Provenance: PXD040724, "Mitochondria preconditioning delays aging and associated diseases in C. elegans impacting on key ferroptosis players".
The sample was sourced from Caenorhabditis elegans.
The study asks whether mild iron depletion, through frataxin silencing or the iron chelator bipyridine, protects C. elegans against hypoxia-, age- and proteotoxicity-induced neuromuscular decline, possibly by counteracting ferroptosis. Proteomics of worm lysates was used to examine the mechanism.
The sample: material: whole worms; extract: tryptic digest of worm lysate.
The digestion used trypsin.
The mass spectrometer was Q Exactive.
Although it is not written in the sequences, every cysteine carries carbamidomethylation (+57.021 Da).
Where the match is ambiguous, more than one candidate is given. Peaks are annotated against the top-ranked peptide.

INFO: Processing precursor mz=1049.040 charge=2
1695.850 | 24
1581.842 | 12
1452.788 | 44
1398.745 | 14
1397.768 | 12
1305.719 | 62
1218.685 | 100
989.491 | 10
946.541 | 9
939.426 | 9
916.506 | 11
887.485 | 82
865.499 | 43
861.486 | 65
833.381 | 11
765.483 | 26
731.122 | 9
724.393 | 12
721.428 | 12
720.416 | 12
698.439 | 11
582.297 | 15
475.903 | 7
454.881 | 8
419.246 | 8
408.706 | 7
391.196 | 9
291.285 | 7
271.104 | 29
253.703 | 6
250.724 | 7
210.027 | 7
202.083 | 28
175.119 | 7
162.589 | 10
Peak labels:
ion	m/z
y1	175.12
b2	202.08
b3-18	271.10
y3	391.20
y7	861.49
y10	1218.69
y11	1305.72
y12	1452.79
y14	1695.85
Peptide call: NSSIDQFSPFLPFLLSER
Match probability: 90%
Could also be: none
Formula: C97H145N23O29; Calculated mass: 2096.0579 Da; Backbone bonds with an ion: 8 of 17; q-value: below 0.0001; From protein: Exportin-2 (xpo-2, Q965V4); Residues: 657-674; Protein's organism: Caenorhabditis elegans; Stretches of unproven order: N1-S2, S3-I4, D5-Q6, P9-L11, P12-L15, S16-E17